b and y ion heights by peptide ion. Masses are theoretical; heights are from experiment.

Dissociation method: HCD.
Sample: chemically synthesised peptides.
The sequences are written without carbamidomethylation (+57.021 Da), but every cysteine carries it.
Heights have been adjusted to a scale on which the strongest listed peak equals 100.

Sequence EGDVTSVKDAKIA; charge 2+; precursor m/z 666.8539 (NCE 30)
m/z 187.0713 I 13 "b2"
m/z 203.1390 I 65 "y2"
m/z 302.0983 I 94 "b3"
m/z 331.2340 I 13 "y3"
m/z 401.1667 I 19 "b4"
m/z 402.2711 I 26 "y4"
m/z 502.2144 I 13 "b5"
m/z 516.3084 I 23 "y10++"
m/z 517.2980 I 16 "y5"
m/z 565.7880 I 39 "b11++"
m/z 622.3301 I 100 "b12++"
m/z 645.3930 I 23 "y6"
m/z 831.4935 I 32 "y8"
m/z 931.4367 I 35 "b9"
m/z 932.5411 I 55 "y9"
m/z 1002.4738 I 29 "b10"
m/z 1130.5688 I 45 "b11"

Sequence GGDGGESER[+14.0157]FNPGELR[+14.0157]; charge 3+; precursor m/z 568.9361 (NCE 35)
m/z 115.0502 I 32 "b2"
m/z 189.1346 I 23 "y1"
m/z 230.0771 I 34 "b3"
m/z 287.0986 I 4 "b4"
m/z 293.1714 I 20 "y5++"
m/z 302.2187 I 49 "y2"
m/z 344.1201 I 2 "b5"
m/z 431.2613 I 5 "y3"
m/z 488.2827 I 18 "y4"
m/z 508.7854 I 16 "y8++"
m/z 573.3067 I 14 "y9++"
m/z 585.3355 I 65 "y5"
m/z 616.8228 I 91 "y10++"
m/z 681.3441 I 46 "y11++"
m/z 699.3784 I 11 "y6"
m/z 709.8548 I 60 "y12++"
m/z 738.3655 I 100 "y13++"
m/z 795.8790 I 26 "y14++"
m/z 846.4468 I 15 "y7"
m/z 859.3541 I 1 "b9"
m/z 1006.4225 I 4 "b10"
m/z 1120.4653 I 2 "b11"

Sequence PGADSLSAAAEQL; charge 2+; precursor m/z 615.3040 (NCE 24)
m/z 132.1019 I 24 "y1"
m/z 155.0815 I 2 "b2"
m/z 226.1186 I 5 "b3"
m/z 260.1605 I 78 "y2"
m/z 341.1456 I 36 "b4"
m/z 389.2031 I 20 "y3"
m/z 428.1776 I 9 "b5"
m/z 460.2402 I 23 "y4"
m/z 531.2773 I 25 "y5"
m/z 541.2617 I 38 "b6"
m/z 602.3144 I 12 "y6"
m/z 628.2937 I 26 "b7"
m/z 689.3464 I 11 "y7"
m/z 699.3308 I 48 "b8"
m/z 770.3679 I 100 "b9"
m/z 841.4050 I 88 "b10"
m/z 970.4476 I 69 "b11"
m/z 1098.5062 I 28 "b12"

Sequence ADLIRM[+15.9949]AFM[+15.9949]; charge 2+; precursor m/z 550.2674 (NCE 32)
m/z 166.0532 I 100 "y1"
m/z 187.0713 I 16 "b2"
m/z 300.1554 I 24 "b3"
m/z 313.1216 I 35 "y2"
m/z 358.6916 I 5 "b6++"
m/z 384.1588 I 2 "y3"
m/z 394.2102 I 3 "b7++"
m/z 400.6933 I 1 "y6++"
m/z 413.2395 I 2 "b4"
m/z 457.2354 I 5 "y7++"
m/z 531.1942 I 2 "y4"
m/z 569.3406 I 11 "b5"
m/z 687.2953 I 40 "y5"
m/z 716.3760 I 13 "b6"
m/z 787.4131 I 37 "b7"
m/z 800.3793 I 28 "y6"
m/z 913.4634 I 12 "y7"
m/z 934.4815 I 37 "b8"
m/z 1028.4904 I 4 "y8"

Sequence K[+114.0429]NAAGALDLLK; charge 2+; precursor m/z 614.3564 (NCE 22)
m/z 147.1128 I 23 "y1"
m/z 260.1969 I 15 "y2"
m/z 357.1881 I 37 "b2"
m/z 373.2809 I 18 "y3"
m/z 428.2252 I 42 "b3"
m/z 484.7616 I 5 "b9++"
m/z 488.3079 I 8 "y4"
m/z 499.2623 I 31 "b4"
m/z 601.3920 I 14 "y5"
m/z 627.3209 I 10 "b6"
m/z 672.4291 I 7 "y6"
m/z 729.4505 I 54 "y7"
m/z 740.4050 I 9 "b7"
m/z 800.4876 I 62 "y8"
m/z 855.4319 I 20 "b8"
m/z 871.5247 I 100 "y9"
m/z 968.5160 I 18 "b9"
m/z 985.5677 I 19 "y10"
m/z 1081.6000 I 28 "b10"